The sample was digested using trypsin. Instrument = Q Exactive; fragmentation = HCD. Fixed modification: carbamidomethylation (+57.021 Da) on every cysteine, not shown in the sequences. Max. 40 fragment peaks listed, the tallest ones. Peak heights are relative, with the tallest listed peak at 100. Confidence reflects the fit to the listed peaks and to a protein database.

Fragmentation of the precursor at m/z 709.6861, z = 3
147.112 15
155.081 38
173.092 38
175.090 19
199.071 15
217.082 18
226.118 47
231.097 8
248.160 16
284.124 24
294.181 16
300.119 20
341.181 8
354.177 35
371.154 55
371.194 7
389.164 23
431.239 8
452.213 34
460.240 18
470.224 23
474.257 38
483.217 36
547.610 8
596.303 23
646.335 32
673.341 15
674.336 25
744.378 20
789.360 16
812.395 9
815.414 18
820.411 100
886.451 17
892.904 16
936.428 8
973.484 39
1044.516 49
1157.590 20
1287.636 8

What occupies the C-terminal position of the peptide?
It is lysine (K).

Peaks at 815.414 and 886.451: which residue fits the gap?
Peak-to-peak difference 71.037; matches alanine (A), residue mass 71.037.

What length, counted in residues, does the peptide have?
It contains 20 residues.

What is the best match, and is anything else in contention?
1. ATESVPQQEIASAAANQHFK (prob. 0.99)

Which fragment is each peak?
y(1) = 147.112; b(2)-H2O = 155.081; b(2) = 173.092; int ES-H2O = 199.071; int ES = 217.082; int PQ = 226.118; int TE = 231.097; b(3)-H2O = 284.124; y(2) = 294.181; int PQQ = 354.177; b(4)-H2O = 371.154; int QEI = 371.194; b(4) = 389.164; y(3) = 431.239; b(5)-H2O = 470.224; int PQQE = 483.217; int PQQEI = 596.303; y(5) = 673.341; y(6) = 744.378; y(7) = 815.414; y(15) 2+ = 820.411; y(8) = 886.451; y(9) = 973.484; y(10) = 1044.516

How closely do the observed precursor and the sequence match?
Calculation gives m/z 709.6870, hence an error of -1.3 ppm.

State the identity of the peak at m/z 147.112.
The ion y(1) gives the peak at m/z 147.112; it corresponds to the last residue (K), charge 1+.

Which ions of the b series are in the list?
b2 and b4.

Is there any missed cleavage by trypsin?
Missed cleavages: none.